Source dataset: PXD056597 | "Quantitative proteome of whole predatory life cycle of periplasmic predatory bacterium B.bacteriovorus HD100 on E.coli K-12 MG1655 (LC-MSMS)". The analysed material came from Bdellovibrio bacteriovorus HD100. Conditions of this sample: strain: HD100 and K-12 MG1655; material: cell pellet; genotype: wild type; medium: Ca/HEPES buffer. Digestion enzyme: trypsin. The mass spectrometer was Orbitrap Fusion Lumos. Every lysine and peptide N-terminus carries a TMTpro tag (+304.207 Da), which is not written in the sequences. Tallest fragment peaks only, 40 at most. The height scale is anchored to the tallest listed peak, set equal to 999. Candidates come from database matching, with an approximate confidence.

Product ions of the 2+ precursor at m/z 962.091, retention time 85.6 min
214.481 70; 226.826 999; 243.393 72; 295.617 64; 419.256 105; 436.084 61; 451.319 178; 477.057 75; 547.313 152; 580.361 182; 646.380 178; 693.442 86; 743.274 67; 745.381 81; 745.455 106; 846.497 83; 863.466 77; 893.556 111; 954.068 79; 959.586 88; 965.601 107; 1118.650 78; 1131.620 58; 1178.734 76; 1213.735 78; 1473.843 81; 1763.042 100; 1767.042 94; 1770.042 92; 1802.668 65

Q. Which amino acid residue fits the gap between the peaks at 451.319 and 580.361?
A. A difference of 129.042 is observed; it matches glutamate (E), residue mass 129.043.

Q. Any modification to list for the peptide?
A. Nope.

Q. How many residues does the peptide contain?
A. 12 residues in total.

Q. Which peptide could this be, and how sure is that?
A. NQVVTLASIIEK [firm]

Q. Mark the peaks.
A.
580.361 → y2
646.380 → b3
451.319 → y1
547.313 → b2
893.556 → y5
745.455 → b4
419.256 → b1
959.586 → b6
693.442 → y3
846.497 → b5
1178.734 → y8